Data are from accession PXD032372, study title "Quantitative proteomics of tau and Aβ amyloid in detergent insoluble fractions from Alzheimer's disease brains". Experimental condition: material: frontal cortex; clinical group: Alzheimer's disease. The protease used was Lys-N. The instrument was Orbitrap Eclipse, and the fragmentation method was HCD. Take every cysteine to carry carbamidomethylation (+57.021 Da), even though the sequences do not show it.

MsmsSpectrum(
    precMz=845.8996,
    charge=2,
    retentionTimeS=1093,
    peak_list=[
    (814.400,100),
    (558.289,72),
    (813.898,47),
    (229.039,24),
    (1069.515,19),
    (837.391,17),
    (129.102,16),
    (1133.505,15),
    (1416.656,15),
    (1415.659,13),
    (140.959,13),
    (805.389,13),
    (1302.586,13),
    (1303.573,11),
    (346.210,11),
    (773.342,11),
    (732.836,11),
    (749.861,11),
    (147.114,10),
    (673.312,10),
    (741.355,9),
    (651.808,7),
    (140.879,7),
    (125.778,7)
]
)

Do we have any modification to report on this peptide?
Yes. Modification(s): oxidation on M2.

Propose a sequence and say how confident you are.
KM[Oxidation]LGGEEEKDPDAQK (confidence 0.99)

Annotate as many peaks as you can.
y1-H2O+ at 129.102, y1+ at 147.114, y3+ at 346.210, y5+ at 558.289, y6+ at 673.312, y14-NH3++ at 773.342, prec-CH4SO++ at 813.898, prec-NH3++ at 837.391, b10-CH4SO+ at 1069.515, b10+ at 1133.505, y12+ at 1302.586, y13+ at 1415.659, b13+ at 1416.656